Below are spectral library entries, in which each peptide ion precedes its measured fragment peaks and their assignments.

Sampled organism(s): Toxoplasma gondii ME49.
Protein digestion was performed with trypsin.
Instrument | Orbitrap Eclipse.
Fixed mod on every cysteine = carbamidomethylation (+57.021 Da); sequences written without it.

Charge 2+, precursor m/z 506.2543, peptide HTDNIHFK
84.080; 11 imm(K-NH3)
86.096; 3 imm(L/I)
110.071; 100 imm(H)
120.080; 11 imm(F)
129.102; 18 y1-H2O
130.086; 6 y1-NH3
138.066; 3
147.113; 13 y1
156.076; 2
166.097; 3
175.119; 3
195.087; 3
211.119; 3 a2
239.114; 11 b2
257.140; 3 internal HF-CO
276.171; 4 y2-H2O
285.135; 6 internal HF
294.182; 25 y2
336.664; 4
345.670; 8
350.662; 10 b6-H2O(2+)
359.667; 25 b6(2+)
389.189; 4
399.723; 2
413.229; 2 y3-H2O
424.194; 2 b7-H2O(2+)
431.241; 11 y3
433.202; 6 b7(2+)
442.207; 5
448.252; 2
468.184; 5 b4
480.221; 5 internal DNIH
488.248; 3
488.739; 2
497.250; 39 precursor-H2O(2+)
500.282; 2
515.784; 3
529.260; 2
529.772; 7
535.263; 3
553.273; 12 a5
563.259; 12 b5-H2O
581.269; 36 b5
591.253; 2
607.828; 2
621.827; 2
627.290; 2
640.316; 4
658.369; 4 y5
672.323; 4
685.870; 5
690.332; 8 a6
700.321; 10 b6-H2O
718.327; 13 b6
728.336; 5
746.349; 2
773.395; 14 y6
837.407; 2 a7
847.391; 2 b7-H2O
856.427; 2 y7-H2O
865.399; 4 b7
874.442; 29 y7
883.400; 3
884.426; 8
Estimated probability: 99%

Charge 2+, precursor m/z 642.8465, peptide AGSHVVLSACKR
110.071; 7 imm(H)
164.082; 1
165.068; 1
175.119; 9 y1
197.103; 2 internal SH-CO
207.087; 1 internal SH-H2O
209.139; 3 internal HV-CO
225.098; 4 internal SH
237.135; 4 internal HV
276.102; 1
282.121; 1 internal GSH
303.215; 2 y2
307.151; 6
318.194; 1
324.167; 2 internal SHV
325.162; 16 a4
335.146; 8 b4-H2O
336.203; 1 internal HVV
353.157; 29 b4
381.190; 2 internal GSHV
406.220; 2
407.200; 1
424.230; 24 a5
424.295; 1
434.215; 3 b5-H2O
446.218; 1 y3-NH3
452.225; 35 b5
463.244; 3 y3
523.299; 4 a6
533.285; 1 b6-H2O
534.282; 6 y4
535.301; 22 y9(2+)
551.294; 16 b6
569.812; 2 y10-H2O(2+)
578.817; 7 y10(2+)
593.802; 1
597.342; 2
604.288; 2 y5-NH3
607.327; 5 y11(2+)
610.782; 2
621.314; 27 y5
624.837; 2
633.841; 10 precursor-H2O(2+)
634.332; 2 precursor-NH3(2+)
636.384; 2 a7
664.377; 7 b7
717.372; 2 y6-NH3
734.398; 48 y6
751.411; 2 b8
815.457; 1 y7-H2O
816.438; 4 y7-NH3
833.466; 100 y7
915.500; 2 y8-NH3
932.534; 51 y8
938.461; 2
1009.499; 3
1069.592; 2 y9
1110.575; 2 b11
Estimated probability: 99%

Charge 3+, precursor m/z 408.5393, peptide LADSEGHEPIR
86.096; 53 imm(L/I)
101.071; 16
102.055; 6 imm(E)
110.071; 19 imm(H)
129.066; 14
129.102; 7
157.134; 51 a2
158.093; 8 y1-NH3
175.071; 4
175.119; 59 y1
185.093; 4
185.129; 14 b2
187.072; 6
195.088; 9
197.129; 64
212.103; 5
215.139; 63
219.114; 4
225.124; 13
242.151; 5
257.161; 8
269.659; 8
270.150; 4
274.188; 50
278.665; 33
288.204; 10 y2
324.130; 6 internal EGH
326.183; 13 y5(2+)
345.225; 37
353.183; 11
354.694; 13 y6(2+)
376.195; 9
385.257; 40 y3
390.723; 4
391.730; 4
410.211; 7 y7-H2O(2+)
436.219; 6
446.273; 91
454.230; 4
462.732; 18 y8(2+)
496.291; 5 y4-H2O
504.280; 7
505.282; 8
511.240; 5 y9-H2O(2+)
514.299; 26 y4
520.245; 14 y9(2+)
526.189; 4
539.294; 8
555.764; 12 y10(2+)
556.320; 20
557.306; 43
574.332; 100
575.280; 5
582.337; 5
597.234; 5
632.301; 66
651.359; 13 y5
655.232; 4
668.345; 5
677.327; 5
678.329; 15
708.380; 30 y6
837.419; 9 y7
924.453; 8 y8
Estimated probability: 99%

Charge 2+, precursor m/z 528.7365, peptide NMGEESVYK
84.081; 9 imm(K-NH3)
86.096; 6
87.055; 6 a1
88.039; 12
102.055; 4 imm(E)
104.053; 16 imm(M)
110.071; 4
125.071; 6
126.091; 7
129.102; 12 y1-H2O
130.086; 7 y1-NH3
136.075; 8 imm(Y)
147.113; 13 y1
153.066; 12
159.059; 4
170.093; 68
175.119; 3
187.071; 5 internal GE
188.140; 3
189.087; 5 internal ES-CO
199.108; 6
201.070; 7
217.082; 3 internal ES
218.096; 37 a2
218.118; 3
227.050; 6
227.103; 10
229.065; 6 b2-NH3
232.141; 6
246.090; 10 b2
269.059; 3
292.166; 4 y2-H2O
307.668; 8
310.177; 31 y2
385.137; 5
403.146; 4 internal GEES
409.244; 7 y3
420.714; 5
456.210; 3
474.219; 4
476.705; 6
476.763; 5
484.206; 8
496.279; 15 y4
497.767; 4
498.250; 4
502.216; 4
502.710; 3
506.770; 35
511.711; 10
614.326; 25
625.322; 12 y5
645.369; 5
695.233; 3
736.348; 4 y6-H2O
754.364; 16 y6
758.455; 11
793.373; 7 y7-H2O
811.384; 100 y7
840.425; 8
925.469; 4
942.426; 5 y8
944.390; 3
952.407; 17
Estimated probability: 99%